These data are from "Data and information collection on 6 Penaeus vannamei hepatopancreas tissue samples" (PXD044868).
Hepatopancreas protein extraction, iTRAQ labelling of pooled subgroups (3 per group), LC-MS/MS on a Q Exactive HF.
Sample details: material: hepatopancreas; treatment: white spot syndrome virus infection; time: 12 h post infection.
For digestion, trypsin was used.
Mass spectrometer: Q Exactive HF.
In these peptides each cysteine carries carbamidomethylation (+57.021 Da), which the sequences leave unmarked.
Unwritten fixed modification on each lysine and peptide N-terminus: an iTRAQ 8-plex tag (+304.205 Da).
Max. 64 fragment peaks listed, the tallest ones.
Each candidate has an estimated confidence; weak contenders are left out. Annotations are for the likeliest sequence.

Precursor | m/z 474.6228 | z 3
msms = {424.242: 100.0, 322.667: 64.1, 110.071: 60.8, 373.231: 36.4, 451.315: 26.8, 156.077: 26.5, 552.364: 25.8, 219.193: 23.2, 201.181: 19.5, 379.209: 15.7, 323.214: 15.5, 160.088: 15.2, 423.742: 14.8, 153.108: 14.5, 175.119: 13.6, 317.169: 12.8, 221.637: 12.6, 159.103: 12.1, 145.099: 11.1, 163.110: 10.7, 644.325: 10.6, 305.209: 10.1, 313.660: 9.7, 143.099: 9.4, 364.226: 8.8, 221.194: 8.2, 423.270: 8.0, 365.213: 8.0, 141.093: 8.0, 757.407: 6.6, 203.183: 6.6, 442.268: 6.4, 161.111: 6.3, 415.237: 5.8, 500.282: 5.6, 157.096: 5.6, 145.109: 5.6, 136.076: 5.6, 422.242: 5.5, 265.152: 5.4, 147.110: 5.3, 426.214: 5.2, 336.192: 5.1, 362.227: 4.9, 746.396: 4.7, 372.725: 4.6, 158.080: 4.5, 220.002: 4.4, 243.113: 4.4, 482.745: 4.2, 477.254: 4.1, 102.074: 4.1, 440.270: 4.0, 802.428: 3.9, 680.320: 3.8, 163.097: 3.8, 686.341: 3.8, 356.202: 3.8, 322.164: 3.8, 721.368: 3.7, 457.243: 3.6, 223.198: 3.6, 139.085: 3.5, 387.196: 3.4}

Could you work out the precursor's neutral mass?
1420.847 Da. Working: subtract the proton mass 1.00728 from the m/z, then multiply by 3.

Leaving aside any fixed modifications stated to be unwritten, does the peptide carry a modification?
No.

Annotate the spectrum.
451.32 = y1+; 552.36 = y2+; 442.27 = b1+; 221.64 = b1++; 265.15 = b2++; 644.33 = b3+; 322.67 = b3++; 757.41 = b4+; 379.21 = b4++; 313.66 = b3-H2O++; 110.07 = H immonium; 305.21 = cleaved tag

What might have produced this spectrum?
HSDLITK (prob. 95%)

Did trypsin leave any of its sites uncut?
Missed cleavages: none.

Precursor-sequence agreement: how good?
Calc. m/z 474.6239, error -2.4 ppm.